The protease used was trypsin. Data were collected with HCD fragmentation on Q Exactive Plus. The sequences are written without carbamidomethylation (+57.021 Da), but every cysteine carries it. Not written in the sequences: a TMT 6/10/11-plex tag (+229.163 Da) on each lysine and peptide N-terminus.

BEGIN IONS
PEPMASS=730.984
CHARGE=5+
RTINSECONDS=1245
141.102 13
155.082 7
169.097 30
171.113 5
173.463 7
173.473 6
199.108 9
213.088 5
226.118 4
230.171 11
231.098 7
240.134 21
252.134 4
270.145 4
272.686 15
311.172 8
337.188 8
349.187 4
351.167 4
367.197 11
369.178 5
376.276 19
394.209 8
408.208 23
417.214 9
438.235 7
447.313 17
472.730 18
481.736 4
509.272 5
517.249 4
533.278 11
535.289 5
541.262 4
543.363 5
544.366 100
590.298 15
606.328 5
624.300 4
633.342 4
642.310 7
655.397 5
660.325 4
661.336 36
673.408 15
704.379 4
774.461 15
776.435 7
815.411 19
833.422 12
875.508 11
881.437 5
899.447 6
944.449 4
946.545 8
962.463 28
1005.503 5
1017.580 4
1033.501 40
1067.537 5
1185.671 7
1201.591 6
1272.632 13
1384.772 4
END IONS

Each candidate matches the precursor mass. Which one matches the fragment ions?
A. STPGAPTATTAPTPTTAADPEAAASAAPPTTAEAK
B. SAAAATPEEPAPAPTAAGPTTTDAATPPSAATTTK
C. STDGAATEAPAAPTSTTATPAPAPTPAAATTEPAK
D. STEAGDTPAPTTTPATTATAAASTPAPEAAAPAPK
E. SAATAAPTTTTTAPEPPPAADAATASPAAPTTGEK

C, STDGAATEAPAAPTSTTATPAPAPTPAAATTEPAK. Matched b and y ions by option: 4 for A, 1 for B, 19 for C, 3 for D and 1 for E.

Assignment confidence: 0.99
Peak identities: y3+ at 544.366 | b9+ at 1033.501 | b5+ at 661.336 | internal-AP at 169.097 | b8+ at 962.463 | internal-APA at 240.134 | y1+ at 376.276 | b7-H2O+ at 815.411 | y2+ at 447.313 | b4+ at 590.298 | y4+ at 673.408 | y3++ at 272.686 | y5+ at 774.461 | internal-AP-CO at 141.102 | b12+ at 1272.632 | b7+ at 833.422 | internal-TPAP at 367.197 | b3+ at 533.278 | tag ion at 230.171 | y6+ at 875.508 | internal-PT at 199.108 | internal-PAAP at 337.188 | y7+ at 946.545 | internal-APAA at 311.172 | internal-PAAPT at 438.235 | y10+ at 1185.671 | y14++ at 776.435 | internal-TE at 231.098 | b11+ at 1201.591 | y4-H2O+ at 655.397 | internal-PT-CO at 171.113 | internal-PAPAPT at 535.289 | internal-TE-H2O at 213.088 | internal-PTPAAA at 509.272 | a9+ at 1005.503 | internal-EAPA at 369.178 | b8-H2O+ at 944.449 | internal-APT at 270.145 | internal-APT-H2O at 252.134 | a5+ at 633.342 | y8+ at 1017.580